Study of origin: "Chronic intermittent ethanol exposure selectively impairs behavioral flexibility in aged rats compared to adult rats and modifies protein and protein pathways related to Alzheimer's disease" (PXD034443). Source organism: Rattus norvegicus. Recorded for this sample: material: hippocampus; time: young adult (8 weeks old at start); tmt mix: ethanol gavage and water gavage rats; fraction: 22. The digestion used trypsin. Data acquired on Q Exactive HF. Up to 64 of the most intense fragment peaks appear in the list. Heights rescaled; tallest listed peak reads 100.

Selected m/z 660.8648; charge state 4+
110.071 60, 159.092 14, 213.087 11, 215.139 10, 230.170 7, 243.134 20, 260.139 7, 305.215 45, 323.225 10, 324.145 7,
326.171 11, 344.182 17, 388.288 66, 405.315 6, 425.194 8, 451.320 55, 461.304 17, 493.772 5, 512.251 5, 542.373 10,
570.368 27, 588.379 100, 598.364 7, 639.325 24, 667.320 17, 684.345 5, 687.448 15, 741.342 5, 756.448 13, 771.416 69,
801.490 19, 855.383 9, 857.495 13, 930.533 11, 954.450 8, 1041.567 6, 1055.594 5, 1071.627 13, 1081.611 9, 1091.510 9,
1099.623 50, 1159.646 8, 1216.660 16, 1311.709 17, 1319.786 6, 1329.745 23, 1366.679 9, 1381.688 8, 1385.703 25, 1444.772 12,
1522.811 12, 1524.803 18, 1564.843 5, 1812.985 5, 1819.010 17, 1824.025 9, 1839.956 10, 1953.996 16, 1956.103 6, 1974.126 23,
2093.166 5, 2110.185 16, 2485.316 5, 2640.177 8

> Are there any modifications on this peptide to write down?
Reportable modification: yes; a TMTpro tag on K6 and a TMTpro tag on K17.

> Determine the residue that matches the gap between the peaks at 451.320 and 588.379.
The step is 137.059; histidine (H) has residue mass 137.059 and matches it.

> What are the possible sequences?
IETWHK(tmtpro)PDLGTQENVHK(tmtpro) (confident)

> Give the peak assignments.
imm(H) at 110.07, imm(W) at 159.09, int(PD) at 213.09, a2 at 215.14, b2 at 243.13, intact tag at 305.22, int(WH) at 324.15, b3-H2O at 326.17, b3 at 344.18, int(TWH) at 425.19, y1 at 451.32, b4-H2O at 512.25, y2-H2O at 570.37, y2 at 588.38, a5 at 639.33, b5 at 667.32, y3 at 687.45, int(WHK(tmtpro)) at 756.45, y11++ at 771.42, y4 at 801.49, int(TWHK(tmtpro)) at 857.50, y5 at 930.53, y6-NH3 at 1041.57, a6 at 1071.63, b6-H2O at 1081.61, b6 at 1099.62, y7 at 1159.65, y8 at 1216.66, b8 at 1311.71, y9 at 1329.75, y10 at 1444.77, y11-NH3 at 1524.80, b11-H2O at 1564.84, b13 at 1839.96, b14 at 1954.00, y12-H2O at 1956.10, y12 at 1974.13, y13-H2O at 2093.17

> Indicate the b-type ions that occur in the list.
b2, b3, b5, b6, b8, b13 and b14.

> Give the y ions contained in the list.
y1, y2, y3, y4, y5, y7, y8, y9, y10, y11 and y12.

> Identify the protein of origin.
Phosphatidylinositol transfer protein alpha isoform (Pitpna, P16446), residues 112 to 128.